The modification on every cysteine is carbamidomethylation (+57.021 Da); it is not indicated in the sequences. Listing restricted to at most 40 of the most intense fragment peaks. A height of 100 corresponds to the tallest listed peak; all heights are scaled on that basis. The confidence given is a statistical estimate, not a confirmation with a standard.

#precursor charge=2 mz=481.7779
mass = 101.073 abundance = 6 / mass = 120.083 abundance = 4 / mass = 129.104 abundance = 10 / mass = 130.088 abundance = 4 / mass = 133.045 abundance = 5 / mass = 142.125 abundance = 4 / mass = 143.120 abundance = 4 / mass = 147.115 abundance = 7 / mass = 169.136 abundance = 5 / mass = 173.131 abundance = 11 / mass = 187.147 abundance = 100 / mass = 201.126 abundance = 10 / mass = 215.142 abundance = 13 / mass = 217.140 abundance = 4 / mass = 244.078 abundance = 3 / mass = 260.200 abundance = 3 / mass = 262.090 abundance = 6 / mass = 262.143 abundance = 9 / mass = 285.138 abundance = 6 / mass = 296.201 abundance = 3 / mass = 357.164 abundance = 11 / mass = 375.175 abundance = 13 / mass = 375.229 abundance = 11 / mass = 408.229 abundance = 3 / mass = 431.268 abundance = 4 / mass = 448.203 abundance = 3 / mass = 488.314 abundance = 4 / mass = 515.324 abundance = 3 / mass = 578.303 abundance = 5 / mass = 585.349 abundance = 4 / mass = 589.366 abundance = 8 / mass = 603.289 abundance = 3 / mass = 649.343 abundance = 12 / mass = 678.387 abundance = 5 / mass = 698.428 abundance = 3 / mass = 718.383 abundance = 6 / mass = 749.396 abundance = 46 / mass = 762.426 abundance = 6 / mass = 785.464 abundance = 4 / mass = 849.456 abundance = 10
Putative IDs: {"LSIAM(+15.99)GNKI": 0.99}
Modified residues: oxidation on M5
Molecular formula: C41H75N11O13S
Calculated monoisotopic mass: 961.5267 Da
Mass error: +15.1 ppm
Share of listed intensity explained: 19%
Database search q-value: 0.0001
Protein match: Carboxymuconolactone decarboxylase family protein (RAK27_09100, A0AAW9JTF1)
Position in protein: 137-145
Stretches of unproven order: G6-N7, K8-I9
Fragment matches:
mass = 101.073 abundance = 6 ann = ? / mass = 120.083 abundance = 4 ann = ? / mass = 129.104 abundance = 10 ann = ? / mass = 130.088 abundance = 4 ann = ? / mass = 133.045 abundance = 5 ann = ? / mass = 142.125 abundance = 4 ann = ? / mass = 143.120 abundance = 4 ann = ? / mass = 147.115 abundance = 7 ann = ? / mass = 169.136 abundance = 5 ann = ? / mass = 173.131 abundance = 11 ann = a2 / mass = 187.147 abundance = 100 ann = ? / mass = 201.126 abundance = 10 ann = b2 / mass = 215.142 abundance = 13 ann = ? / mass = 217.140 abundance = 4 ann = ? / mass = 244.078 abundance = 3 ann = ? / mass = 260.200 abundance = 3 ann = y2 / mass = 262.090 abundance = 6 ann = ? / mass = 262.143 abundance = 9 ann = ? / mass = 285.138 abundance = 6 ann = ? / mass = 296.201 abundance = 3 ann = b3-H2O / mass = 357.164 abundance = 11 ann = ? / mass = 375.175 abundance = 13 ann = ? / mass = 375.229 abundance = 11 ann = ? / mass = 408.229 abundance = 3 ann = ? / mass = 431.268 abundance = 4 ann = y4 / mass = 448.203 abundance = 3 ann = ? / mass = 488.314 abundance = 4 ann = ? / mass = 515.324 abundance = 3 ann = ? / mass = 578.303 abundance = 5 ann = y5 / mass = 585.349 abundance = 4 ann = ? / mass = 589.366 abundance = 8 ann = ? / mass = 603.289 abundance = 3 ann = ? / mass = 649.343 abundance = 12 ann = y6 / mass = 678.387 abundance = 5 ann = ? / mass = 698.428 abundance = 3 ann = y7-CH4SO / mass = 718.383 abundance = 6 ann = ? / mass = 749.396 abundance = 46 ann = ? / mass = 762.426 abundance = 6 ann = y7 / mass = 785.464 abundance = 4 ann = y8-CH4SO / mass = 849.456 abundance = 10 ann = y8
Likely also present: TICTIIDK, charge 2, m/z 482.27; its peaks: y1 = 147.115, b2 = 215.142, y2 = 262.143, b3 = 375.175, y3 = 375.229, y4 = 488.314, y5 = 589.366, y6 = 749.396

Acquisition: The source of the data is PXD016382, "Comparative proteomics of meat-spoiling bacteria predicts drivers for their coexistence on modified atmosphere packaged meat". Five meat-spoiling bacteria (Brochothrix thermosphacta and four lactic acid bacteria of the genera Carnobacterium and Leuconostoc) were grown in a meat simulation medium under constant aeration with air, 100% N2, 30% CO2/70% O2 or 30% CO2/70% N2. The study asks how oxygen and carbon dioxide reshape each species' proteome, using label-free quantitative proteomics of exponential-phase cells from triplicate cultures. Experimental condition: material: bacterial cells; medium: meat simulation medium; time: exponential growth phase. Proteins were proteolysed with trypsin. Which instrument and fragmentation? Q Exactive HF-X and HCD.